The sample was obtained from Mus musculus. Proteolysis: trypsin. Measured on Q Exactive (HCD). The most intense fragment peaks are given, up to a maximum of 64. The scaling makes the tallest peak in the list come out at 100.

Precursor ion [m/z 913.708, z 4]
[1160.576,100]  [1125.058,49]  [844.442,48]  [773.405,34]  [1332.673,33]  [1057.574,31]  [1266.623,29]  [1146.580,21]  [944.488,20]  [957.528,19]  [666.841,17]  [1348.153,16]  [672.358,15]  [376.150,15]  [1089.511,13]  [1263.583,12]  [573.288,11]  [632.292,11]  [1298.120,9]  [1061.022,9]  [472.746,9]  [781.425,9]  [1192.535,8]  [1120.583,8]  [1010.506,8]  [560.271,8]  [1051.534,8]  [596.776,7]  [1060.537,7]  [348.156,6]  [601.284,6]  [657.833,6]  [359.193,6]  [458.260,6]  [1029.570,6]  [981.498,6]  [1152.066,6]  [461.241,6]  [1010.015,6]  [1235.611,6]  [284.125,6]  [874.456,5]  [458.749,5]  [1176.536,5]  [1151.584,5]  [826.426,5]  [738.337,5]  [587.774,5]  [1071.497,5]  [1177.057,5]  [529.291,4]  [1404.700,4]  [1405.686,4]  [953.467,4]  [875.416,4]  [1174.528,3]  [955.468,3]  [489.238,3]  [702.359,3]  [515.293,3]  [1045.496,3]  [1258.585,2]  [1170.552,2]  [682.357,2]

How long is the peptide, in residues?
Residue count: 32.

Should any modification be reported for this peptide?
Yes. Reportable: carbamidomethylation on C11.

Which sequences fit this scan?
{"GPREEIVYLPC[+57.0215]IYRNTGTEAPDYLATVDVDPK": "99%"}

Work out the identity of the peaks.
ion	m/z
y3	359.19
y4	458.26
y5	573.29
y6	672.36
y7	773.41
y8	844.44
y9	957.53
y10	1120.58
y11	1235.61
y12	1332.67
y12^2	666.84
y13^2	702.36
y18^2	953.47
y23^2	1298.12
b6	682.36
b7	781.43
b8	944.49
b8^2	472.75
b9	1057.57
b9^2	529.29
b11^2	657.83
b16^2	981.50
b17^2	1010.02
b18^2	1060.54
b19^2	1125.06
b20^2	1160.58
b22^2	1266.62
b23^2	1348.15
b24^2	1404.70
y8-18	826.43
b18-18^2	1051.53
b20-18^2	1151.58
b20-17^2	1152.07
a9	1029.57
int. APD	284.13
int. PDY	376.15
int. PDYL	489.24
int. PDYLA	560.27